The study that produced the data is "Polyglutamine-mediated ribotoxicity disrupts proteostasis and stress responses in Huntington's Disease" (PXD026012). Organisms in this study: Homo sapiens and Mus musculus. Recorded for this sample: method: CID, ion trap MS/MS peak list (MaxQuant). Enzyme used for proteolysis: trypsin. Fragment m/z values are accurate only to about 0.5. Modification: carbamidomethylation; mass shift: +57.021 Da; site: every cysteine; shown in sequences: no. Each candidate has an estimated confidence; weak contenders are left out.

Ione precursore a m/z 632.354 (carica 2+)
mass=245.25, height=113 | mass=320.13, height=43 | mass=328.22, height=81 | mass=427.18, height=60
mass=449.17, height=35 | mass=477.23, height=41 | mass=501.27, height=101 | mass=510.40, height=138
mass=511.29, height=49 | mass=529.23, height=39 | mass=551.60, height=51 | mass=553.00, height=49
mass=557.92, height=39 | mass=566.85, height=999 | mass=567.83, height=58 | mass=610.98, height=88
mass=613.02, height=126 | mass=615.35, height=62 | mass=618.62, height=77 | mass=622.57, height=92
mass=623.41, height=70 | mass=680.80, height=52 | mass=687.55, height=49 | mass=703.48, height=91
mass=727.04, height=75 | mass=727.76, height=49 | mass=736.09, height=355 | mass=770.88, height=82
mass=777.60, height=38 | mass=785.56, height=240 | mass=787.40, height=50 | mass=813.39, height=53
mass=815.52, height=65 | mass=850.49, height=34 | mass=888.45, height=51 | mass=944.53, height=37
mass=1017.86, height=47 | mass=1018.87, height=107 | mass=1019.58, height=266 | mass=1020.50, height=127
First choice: (carb)-YLEKPITMLL (85%) / another sequence or form (15%)
Chemical formula: C59H98N12O16S; Theoretical neutral mass: 1262.6944 Da; Share of listed intensity explained: 47%; Backbone bonds with an ion: 7 of 9; Precursor neutral mass: 1262.693 Da; Order not shown by the fragments: Y1-L2, P5-I6
Peak identities: y2 at 245.25; b2 at 320.13; b3 at 449.17; y4 at 477.23; b8^2 at 510.40; b9^2 at 566.85; y6 at 687.55; b6 at 787.40; y7 at 815.52; b7 at 888.45; y8 at 944.53; b8 at 1019.58; b8+i at 1020.50